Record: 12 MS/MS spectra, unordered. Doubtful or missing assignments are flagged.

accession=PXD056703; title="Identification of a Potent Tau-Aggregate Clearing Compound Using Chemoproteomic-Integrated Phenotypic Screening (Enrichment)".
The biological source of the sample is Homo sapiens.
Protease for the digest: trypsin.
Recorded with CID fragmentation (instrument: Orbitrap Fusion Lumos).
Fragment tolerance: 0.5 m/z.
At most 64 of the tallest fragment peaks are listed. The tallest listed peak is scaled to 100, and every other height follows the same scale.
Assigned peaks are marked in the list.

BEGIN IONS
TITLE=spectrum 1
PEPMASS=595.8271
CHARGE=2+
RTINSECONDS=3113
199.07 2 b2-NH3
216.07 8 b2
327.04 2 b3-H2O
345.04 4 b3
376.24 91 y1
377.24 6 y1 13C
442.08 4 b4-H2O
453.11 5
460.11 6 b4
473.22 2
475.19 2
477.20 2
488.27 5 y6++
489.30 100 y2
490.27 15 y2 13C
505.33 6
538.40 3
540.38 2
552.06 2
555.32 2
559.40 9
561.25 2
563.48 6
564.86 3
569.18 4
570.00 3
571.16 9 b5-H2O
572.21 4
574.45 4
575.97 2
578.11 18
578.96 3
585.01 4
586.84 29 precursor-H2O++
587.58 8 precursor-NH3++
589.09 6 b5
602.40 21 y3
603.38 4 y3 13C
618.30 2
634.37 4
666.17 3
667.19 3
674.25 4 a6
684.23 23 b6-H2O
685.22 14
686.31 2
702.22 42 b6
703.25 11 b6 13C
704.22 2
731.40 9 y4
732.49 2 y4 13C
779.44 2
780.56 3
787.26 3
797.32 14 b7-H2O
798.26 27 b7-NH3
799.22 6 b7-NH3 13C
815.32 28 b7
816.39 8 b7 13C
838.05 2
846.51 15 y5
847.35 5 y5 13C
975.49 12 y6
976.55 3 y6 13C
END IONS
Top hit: NTEDEILK[TMT6plex] - 0.99
Species: Homo sapiens

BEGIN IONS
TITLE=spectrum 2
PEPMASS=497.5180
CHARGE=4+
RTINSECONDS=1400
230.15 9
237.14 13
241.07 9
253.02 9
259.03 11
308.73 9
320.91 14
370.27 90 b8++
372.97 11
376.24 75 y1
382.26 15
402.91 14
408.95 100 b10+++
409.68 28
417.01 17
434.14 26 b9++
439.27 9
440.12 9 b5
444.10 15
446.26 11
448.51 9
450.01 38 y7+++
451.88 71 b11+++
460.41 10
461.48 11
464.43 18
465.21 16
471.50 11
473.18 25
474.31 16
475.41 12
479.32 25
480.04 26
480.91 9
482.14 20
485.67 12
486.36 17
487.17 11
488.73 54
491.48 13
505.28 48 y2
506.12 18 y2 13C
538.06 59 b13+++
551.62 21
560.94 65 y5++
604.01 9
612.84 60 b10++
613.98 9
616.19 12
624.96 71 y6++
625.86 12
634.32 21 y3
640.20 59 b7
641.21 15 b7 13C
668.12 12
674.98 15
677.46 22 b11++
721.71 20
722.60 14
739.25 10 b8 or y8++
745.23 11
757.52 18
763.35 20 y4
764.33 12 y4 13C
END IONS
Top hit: HSGASAEVQK[TMT6plex]EEEK[TMT6plex] - 0.99
Species: Homo sapiens

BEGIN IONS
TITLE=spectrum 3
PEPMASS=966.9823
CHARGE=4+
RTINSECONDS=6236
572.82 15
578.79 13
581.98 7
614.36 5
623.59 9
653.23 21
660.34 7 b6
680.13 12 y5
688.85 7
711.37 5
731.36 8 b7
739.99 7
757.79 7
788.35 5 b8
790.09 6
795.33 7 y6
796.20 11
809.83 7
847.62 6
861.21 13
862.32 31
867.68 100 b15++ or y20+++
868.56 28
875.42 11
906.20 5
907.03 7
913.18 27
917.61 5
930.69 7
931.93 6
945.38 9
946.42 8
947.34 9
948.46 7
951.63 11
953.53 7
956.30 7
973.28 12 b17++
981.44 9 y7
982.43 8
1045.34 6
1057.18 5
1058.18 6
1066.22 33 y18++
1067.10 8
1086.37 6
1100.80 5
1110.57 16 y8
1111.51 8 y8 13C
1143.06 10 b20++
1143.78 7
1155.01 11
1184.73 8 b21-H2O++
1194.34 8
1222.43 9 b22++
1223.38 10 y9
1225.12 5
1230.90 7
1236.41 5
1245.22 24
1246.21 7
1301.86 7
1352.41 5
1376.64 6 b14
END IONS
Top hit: [TMT6plex]-GSGTGAAGASDTTIK[TMT6plex]PNPENTGPTLEWDNYDLR selected as M+1 - 0.75; or [TMT6plex]-GSGTGAAGASDTTIK[TMT6plex]PN[Deamidated]PENTGPTLEWDNYDLR - 0.05; or [TMT6plex]-GSGTGAAGASDTTIK[TMT6plex]PNPEN[Deamidated]TGPTLEWDNYDLR - 0.05

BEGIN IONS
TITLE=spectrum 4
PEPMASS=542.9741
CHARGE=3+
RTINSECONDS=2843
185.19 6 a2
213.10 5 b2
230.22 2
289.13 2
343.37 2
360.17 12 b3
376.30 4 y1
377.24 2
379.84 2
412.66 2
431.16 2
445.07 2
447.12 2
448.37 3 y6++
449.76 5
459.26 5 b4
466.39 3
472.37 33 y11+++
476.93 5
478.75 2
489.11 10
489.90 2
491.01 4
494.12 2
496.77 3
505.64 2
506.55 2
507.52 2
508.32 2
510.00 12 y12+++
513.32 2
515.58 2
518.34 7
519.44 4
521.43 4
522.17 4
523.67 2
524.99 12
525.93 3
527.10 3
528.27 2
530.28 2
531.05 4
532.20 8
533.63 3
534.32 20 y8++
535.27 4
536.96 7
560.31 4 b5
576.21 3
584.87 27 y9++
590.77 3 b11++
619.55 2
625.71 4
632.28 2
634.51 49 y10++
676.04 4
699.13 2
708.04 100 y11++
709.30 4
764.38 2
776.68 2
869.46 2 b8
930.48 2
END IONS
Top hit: VIM[Oxidation]VTGDHPITAK[TMT6plex] - 0.99

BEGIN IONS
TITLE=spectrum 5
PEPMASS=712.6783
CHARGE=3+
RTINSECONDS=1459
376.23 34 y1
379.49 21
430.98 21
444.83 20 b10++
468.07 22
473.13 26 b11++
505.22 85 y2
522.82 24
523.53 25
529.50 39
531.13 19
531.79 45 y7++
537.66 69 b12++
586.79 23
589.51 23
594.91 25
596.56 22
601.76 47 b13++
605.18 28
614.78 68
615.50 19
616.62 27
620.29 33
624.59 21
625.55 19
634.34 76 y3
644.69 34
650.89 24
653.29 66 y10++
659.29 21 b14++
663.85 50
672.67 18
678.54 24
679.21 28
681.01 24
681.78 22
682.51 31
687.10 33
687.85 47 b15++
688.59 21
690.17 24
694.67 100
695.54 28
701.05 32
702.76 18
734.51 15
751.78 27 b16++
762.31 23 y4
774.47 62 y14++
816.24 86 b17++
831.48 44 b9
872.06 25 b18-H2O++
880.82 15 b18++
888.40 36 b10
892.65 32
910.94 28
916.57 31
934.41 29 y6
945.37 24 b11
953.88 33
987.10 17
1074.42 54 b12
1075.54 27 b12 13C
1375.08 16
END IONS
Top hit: [TMT6plex]-SAGGSGGAGGGEQN[Deamidated]GQEEK[TMT6plex] - 0.98
Species: Homo sapiens

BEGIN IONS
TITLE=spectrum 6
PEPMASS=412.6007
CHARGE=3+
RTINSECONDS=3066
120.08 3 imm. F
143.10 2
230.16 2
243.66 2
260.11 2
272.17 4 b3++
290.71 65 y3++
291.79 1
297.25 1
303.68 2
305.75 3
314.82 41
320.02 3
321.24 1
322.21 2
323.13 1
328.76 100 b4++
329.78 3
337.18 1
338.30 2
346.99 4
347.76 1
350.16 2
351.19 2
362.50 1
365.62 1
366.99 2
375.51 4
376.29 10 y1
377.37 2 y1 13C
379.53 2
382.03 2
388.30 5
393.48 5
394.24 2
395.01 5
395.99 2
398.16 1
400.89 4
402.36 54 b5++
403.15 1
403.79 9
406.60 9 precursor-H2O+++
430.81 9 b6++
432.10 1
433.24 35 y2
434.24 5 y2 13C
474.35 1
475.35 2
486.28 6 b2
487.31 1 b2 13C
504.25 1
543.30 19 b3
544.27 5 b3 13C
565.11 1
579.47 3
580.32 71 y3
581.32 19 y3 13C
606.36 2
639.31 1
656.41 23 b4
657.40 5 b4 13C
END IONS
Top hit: K[TMT6plex]QGIFGK[TMT6plex] - 0.80

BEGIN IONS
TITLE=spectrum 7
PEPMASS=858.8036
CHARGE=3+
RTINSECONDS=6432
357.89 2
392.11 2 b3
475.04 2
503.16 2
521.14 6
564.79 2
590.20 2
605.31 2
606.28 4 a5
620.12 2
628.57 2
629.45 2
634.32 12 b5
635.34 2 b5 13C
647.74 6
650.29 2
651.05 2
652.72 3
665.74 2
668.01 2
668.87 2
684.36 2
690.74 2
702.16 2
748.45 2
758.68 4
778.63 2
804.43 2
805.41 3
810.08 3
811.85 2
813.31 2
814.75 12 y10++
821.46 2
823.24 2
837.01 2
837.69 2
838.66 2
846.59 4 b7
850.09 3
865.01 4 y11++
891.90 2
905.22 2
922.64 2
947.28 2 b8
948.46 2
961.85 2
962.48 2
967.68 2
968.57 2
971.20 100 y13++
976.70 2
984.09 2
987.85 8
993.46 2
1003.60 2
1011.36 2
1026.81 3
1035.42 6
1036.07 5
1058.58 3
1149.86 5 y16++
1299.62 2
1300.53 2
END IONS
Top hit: YIDLEPDTPLSPEELK[TMT6plex]EK[TMT6plex] - 0.90
Species: Homo sapiens

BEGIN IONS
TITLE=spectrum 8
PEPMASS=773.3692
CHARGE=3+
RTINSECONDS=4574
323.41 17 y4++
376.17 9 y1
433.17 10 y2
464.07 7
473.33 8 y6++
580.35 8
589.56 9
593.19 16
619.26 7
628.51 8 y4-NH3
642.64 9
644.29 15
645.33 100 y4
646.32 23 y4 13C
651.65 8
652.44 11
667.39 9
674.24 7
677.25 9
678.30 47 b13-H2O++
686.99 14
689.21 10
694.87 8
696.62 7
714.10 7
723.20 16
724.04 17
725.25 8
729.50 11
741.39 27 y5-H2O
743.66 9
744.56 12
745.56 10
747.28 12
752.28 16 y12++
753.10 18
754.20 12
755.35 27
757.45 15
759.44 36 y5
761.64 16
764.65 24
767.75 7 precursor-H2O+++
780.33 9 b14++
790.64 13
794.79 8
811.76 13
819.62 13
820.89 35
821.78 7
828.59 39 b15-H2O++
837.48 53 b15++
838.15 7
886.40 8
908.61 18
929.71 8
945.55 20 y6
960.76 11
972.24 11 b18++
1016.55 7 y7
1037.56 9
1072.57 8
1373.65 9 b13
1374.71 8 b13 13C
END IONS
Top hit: MSQSHEDSLTSVAWNPDGK[TMT6plex] - 0.90
Species: Homo sapiens

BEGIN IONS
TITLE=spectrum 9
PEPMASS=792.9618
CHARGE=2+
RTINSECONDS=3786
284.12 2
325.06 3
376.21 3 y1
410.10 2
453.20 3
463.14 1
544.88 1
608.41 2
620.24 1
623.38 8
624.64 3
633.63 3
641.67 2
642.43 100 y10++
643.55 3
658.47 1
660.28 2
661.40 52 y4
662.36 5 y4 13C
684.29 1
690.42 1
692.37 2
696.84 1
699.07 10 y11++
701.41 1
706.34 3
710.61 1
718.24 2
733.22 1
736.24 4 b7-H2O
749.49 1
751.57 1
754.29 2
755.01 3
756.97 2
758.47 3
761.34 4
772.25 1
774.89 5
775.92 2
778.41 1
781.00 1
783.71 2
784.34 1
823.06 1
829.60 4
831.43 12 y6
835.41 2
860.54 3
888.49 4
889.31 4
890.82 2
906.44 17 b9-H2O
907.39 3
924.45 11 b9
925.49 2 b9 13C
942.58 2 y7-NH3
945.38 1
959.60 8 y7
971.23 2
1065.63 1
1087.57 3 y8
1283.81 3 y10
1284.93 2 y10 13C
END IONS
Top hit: STIPVQQGLPTSK[TMT6plex] - 0.99
Species: Homo sapiens

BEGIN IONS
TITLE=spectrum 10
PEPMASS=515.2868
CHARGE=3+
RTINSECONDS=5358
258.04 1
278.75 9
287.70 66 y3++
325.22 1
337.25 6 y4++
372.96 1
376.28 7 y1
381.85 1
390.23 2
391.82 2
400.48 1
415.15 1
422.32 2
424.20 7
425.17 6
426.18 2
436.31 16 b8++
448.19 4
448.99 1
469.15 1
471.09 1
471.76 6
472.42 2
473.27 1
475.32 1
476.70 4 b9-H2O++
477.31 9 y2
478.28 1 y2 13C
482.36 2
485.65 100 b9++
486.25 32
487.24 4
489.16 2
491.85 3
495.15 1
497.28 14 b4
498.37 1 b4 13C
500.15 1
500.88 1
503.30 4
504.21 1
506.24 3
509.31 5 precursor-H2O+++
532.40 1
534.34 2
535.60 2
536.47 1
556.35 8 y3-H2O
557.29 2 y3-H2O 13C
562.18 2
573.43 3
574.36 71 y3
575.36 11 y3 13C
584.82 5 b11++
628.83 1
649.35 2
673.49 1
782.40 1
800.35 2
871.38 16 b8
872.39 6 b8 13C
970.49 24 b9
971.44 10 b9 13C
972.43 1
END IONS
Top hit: DHPFGFVAVPTK[TMT6plex] - 0.99
Species: Homo sapiens

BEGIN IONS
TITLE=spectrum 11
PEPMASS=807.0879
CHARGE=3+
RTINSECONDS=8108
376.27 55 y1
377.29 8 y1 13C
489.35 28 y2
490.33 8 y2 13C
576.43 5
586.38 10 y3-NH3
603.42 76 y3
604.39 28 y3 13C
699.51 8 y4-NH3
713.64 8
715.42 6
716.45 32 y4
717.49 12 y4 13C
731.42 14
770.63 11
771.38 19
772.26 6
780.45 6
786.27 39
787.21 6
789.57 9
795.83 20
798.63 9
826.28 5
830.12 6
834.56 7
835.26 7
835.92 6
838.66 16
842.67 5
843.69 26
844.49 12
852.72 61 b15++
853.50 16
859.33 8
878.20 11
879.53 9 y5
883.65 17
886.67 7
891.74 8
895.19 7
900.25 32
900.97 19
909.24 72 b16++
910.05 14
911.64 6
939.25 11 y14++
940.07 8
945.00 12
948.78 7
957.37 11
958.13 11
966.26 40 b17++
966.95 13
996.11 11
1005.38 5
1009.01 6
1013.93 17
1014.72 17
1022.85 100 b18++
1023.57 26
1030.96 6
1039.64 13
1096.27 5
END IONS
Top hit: NDLSIC[Carbamidomethyl]GTLHSVDQYLNIK[TMT6plex] - 0.90
Species: Homo sapiens

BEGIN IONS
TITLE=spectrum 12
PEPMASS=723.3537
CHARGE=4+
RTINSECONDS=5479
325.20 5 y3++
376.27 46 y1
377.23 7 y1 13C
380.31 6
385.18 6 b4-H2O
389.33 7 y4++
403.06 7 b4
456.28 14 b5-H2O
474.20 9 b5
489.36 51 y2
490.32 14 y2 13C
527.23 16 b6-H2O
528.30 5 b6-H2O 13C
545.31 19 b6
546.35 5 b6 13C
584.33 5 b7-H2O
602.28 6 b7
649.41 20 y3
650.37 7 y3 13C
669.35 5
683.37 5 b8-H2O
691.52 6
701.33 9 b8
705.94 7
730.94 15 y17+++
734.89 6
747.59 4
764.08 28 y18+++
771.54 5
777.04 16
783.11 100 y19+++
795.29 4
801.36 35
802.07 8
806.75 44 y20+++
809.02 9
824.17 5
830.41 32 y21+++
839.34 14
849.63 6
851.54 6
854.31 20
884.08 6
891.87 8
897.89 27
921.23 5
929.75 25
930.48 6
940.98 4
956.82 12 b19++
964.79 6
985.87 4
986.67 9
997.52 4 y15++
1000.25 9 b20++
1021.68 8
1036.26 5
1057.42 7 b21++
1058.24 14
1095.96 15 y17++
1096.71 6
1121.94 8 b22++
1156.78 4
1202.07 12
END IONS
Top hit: SIMAAAGVPVVEGYHGEDQSDQC[Carbamidomethyl]LK[TMT6plex] - 0.99
Species: Homo sapiens